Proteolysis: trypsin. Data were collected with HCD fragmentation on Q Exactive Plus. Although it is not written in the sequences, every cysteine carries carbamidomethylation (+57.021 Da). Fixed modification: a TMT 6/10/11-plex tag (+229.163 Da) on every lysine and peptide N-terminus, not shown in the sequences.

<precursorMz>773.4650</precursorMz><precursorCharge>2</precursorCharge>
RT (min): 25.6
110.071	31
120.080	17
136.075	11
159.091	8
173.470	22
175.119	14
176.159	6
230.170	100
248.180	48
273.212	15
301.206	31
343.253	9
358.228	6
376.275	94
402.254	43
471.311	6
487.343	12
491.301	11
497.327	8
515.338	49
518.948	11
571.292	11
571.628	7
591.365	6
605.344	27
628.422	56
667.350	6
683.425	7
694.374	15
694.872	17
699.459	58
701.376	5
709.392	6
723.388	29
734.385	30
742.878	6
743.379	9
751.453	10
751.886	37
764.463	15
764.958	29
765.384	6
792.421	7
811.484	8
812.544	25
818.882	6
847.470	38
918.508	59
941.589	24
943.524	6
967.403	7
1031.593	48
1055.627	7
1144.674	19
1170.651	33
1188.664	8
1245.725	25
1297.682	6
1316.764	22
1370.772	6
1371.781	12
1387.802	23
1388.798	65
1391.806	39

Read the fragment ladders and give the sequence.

In neutral form, the 2+ precursor at m/z 773.4650 has a mass of 1544.915 Da.

Beginning at water plus a proton (19.018), read the y ions from the C-terminus:
y1 376.275: +357.257 = K(+229.16)
y2 491.301: +115.026 = D
y3 605.344: +114.043 = N
y4 734.385: +129.041 = E
y5 847.470: +113.085 = L/I
y6 918.508: +71.038 = A
y7 1031.593: +113.085 = L/I
y8 1144.674: +113.081 = L/I
y9 1245.725: +101.051 = T
Delta (MH+ - last y): 300.20 = A with the terminal +229.16

We read the b series from the N-terminus, starting from a proton (1.007):
b1 301.206: +300.199 = A with the terminal +229.16
b2 402.254: +101.048 = T
b3 515.338: +113.084 = L/I
b4 628.422: +113.084 = L/I
b5 699.459: +71.037 = A
b6 812.544: +113.085 = L/I
b7 941.589: +129.045 = E
b8 1055.627: +114.038 = N
b9 1170.651: +115.024 = D
Gap from the last b ion to MH+ - H2O: 357.26 = K(+229.16)

The matched peptide is ATILALENDK, calculated mass 1544.918 Da. The mass differences alone cannot distinguish L from I.

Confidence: confident, 99%
Peak assignments: cleaved tag 230.170, a1 273.212, b1 301.206, y1 376.275, b2 402.254, a3 487.343, y2 491.301, b3-H2O 497.327, b3 515.338, y3 605.344, b4 628.422, b5 699.459, y4 734.385, parent-H2O++ 764.463, parent-NH3++ 764.958, b6 812.544, y5 847.470, y6 918.508, b7 941.589, y7 1031.593, b8 1055.627, y8 1144.674, b9 1170.651, y9 1245.725